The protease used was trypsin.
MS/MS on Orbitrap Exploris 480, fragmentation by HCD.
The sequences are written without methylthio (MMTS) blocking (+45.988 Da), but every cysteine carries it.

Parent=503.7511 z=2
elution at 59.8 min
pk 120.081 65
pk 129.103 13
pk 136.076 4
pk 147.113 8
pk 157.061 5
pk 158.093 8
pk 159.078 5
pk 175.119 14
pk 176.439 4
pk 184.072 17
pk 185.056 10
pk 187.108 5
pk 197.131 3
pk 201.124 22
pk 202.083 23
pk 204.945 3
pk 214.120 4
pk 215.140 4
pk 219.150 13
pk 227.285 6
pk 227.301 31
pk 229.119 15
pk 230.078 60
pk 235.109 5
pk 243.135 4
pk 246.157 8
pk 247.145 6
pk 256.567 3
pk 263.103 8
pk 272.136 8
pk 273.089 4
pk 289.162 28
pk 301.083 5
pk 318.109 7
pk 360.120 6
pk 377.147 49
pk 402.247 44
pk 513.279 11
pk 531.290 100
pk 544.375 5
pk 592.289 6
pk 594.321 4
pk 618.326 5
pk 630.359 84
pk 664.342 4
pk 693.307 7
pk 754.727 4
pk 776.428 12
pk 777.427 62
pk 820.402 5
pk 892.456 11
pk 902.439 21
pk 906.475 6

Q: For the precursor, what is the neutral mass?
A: Subtract 1.00728 from the m/z and multiply the result by 2: 1005.488 Da.

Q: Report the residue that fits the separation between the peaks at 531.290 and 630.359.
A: The two peaks differ by 99.069; this matches valine (V), residue mass 99.068.

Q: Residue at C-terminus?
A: The residue is arginine (R).

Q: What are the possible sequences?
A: NDFVEIGGR
Certainty: very high, 99%

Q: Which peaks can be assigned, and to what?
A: immonium F (120.08) | y1-NH3 (158.09) | y1 (175.12) | internal VE-CO (201.12) | a2 (202.08) | internal EI-CO (215.14) | internal FV-CO (219.15) | internal VE (229.12) | b2 (230.08) | internal DF-CO (235.11) | internal EI (243.14) | internal FV (247.15) | internal DF (263.10) | y3-NH3 (272.14) | y3 (289.16) | b3-NH3 (360.12) | b3 (377.15) | y4 (402.25) | y5-H2O (513.28) | y5 (531.29) | y6 (630.36) | y7 (777.43) | y8 (892.46)

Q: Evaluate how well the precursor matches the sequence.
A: Theory gives m/z 503.7513; the error is then -0.3 ppm.

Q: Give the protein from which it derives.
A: (thale cress) hypothetical protein (AT9943_LOCUS13182, A0A7G2EV83), residues 109 to 117; it is shared, with other genes numbering 3.